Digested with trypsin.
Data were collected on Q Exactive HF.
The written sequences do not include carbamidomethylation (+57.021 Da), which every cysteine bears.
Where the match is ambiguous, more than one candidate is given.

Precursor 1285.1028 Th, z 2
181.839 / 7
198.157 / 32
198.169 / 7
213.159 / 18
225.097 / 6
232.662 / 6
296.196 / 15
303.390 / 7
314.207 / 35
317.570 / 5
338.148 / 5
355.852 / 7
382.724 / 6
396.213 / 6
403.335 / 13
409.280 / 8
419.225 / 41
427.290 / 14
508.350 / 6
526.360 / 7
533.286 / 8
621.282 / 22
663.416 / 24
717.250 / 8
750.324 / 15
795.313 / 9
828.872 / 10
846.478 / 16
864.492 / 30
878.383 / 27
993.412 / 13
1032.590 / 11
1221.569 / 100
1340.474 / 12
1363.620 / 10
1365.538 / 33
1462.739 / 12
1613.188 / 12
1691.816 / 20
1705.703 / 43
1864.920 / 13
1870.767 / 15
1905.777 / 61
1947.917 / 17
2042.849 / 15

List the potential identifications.
* VITIVHSNPKDEENDQESDGNTK, probability 0.99

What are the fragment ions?
213.159 b2
225.097 internal-HS
296.196 b3-H2O
314.207 b3
409.280 b4-H2O
419.225 y4
427.290 b4
508.350 b5-H2O
526.360 b5
621.282 y6
663.416 b6
750.324 y7
846.478 b8-H2O
864.492 b8
878.383 y8
993.412 y9
1365.538 y12
1462.739 b13
1691.816 b15
1705.703 y15

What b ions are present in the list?
b2, b3, b4, b5, b6, b8, b13 and b15.

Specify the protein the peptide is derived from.
200-kDa GPI-anchored surface glycoprotein (A0A3Q0KCT5), residues 1479 to 1501; number of other genes with the same peptide: 1.

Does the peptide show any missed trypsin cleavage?
1 skipped, after K10.

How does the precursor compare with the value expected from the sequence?
Calculation gives m/z 1285.1043, hence an error of -1.1 ppm.